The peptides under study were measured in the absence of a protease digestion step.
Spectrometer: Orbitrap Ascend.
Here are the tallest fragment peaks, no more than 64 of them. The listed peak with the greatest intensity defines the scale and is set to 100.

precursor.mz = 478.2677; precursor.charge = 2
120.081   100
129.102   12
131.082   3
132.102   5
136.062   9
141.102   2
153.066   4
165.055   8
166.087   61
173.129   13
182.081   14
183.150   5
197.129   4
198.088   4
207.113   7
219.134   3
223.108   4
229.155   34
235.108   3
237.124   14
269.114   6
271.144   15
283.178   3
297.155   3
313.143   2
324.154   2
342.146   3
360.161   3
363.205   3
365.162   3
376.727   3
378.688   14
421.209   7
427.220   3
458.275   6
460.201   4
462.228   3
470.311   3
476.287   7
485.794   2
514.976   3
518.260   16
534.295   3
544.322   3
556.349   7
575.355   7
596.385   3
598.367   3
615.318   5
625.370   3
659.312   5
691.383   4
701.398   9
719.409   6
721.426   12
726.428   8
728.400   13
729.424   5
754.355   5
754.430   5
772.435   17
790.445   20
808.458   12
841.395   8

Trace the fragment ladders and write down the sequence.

The precursor ion at m/z 478.2677 carries charge 2+, so its neutral mass is 954.521 Da.

Starting from water plus a proton (19.018), the y series reads from the C-terminus:
y1 166.087: +147.069 = F
y2 237.124: +71.037 = A
y3 324.154: +87.030 = S
y(n) 721.426: +397.272 = an unresolved gap
y(n) 808.458: +87.032 = S
The gap from the last y ion to the whole peptide (MH+) is 147.07, which corresponds to F

b fragments, read from the N-terminus, starting with one proton (1.007):
b2 235.108: +234.101 = a gap that could be A + Y, or F + S, or H + P
b3 363.205: +128.097 = K
b4 476.287: +113.082 = L/I
b5 575.355: +99.068 = V
b7 719.409: +144.054 = a gap that could be G + S
b8 790.445: +71.036 = A
From: last b ion; to: whole peptide (MH+ - H2O); difference: 147.07 = F

The complement of y 324.154 lies 57.03 from b 575.355: G

Peptide match FSKLVGSAF; calc. mass 954.517 Da. These steps cannot tell L from I.

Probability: 99%
Peak annotations:
120.081  imm F
166.087  y1
207.113  a2
235.108  b2
237.124  y2
324.154  y3
363.205  b3
458.275  b4-H2O
476.287  b4
575.355  b5
701.398  b7-H2O
719.409  b7
721.426  y7
772.435  b8-H2O
790.445  b8
808.458  y8